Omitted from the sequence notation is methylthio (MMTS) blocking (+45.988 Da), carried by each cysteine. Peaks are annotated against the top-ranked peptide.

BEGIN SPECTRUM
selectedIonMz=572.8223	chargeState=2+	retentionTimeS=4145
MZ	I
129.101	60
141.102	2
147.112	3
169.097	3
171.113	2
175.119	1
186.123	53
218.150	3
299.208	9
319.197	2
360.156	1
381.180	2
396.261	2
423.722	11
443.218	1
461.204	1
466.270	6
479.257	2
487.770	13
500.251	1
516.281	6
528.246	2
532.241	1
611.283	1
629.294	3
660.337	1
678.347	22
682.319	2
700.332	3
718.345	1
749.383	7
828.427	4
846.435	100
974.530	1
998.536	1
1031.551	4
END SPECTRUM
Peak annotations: {"y8": 846.435, "y1-18": 129.101, "int. GK": 186.123, "y6": 678.347, "y9^2+": 487.770, "y8^2+": 423.722, "b3": 299.208, "y7": 749.383, "y10^2+": 516.281, "y4": 466.270, "y10": 1031.551, "y8-18": 828.427, "int. PA": 169.097, "y1": 147.112, "y2": 218.150, "int. PAPDFT": 629.294, "int. PAPDF": 528.246, "y3": 319.197, "b2": 171.113, "y9-17^2+": 479.257, "int. PA-28": 141.102, "b4": 396.261, "int. PAPD": 381.180, "y9": 974.530, "int. PDF": 360.156, "int. PDFTA": 532.241, "y6-18": 660.337, "int. PDFT": 461.204, "b10": 998.536}
Putative IDs:
- IGKPAPDFTAK, 0.99
Molecular formula: C53H85N13O15
Monoisotopic mass: 1143.6288 Da
Precursor mass error: +1.1 ppm
Intensity explained: 97%
Backbone bonds with an ion: 9 of 10
Organism: Heligmosomoides polygyrus
Cleavage: one end was not made by the enzyme
Order not shown by the fragments: P6-D7

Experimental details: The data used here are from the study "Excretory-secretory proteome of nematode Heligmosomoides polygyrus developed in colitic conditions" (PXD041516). The analysed material came from Heligmosomoides polygyrus bakeri. The sample was digested using trypsin. Acquisition instrument: LTQ Orbitrap Elite.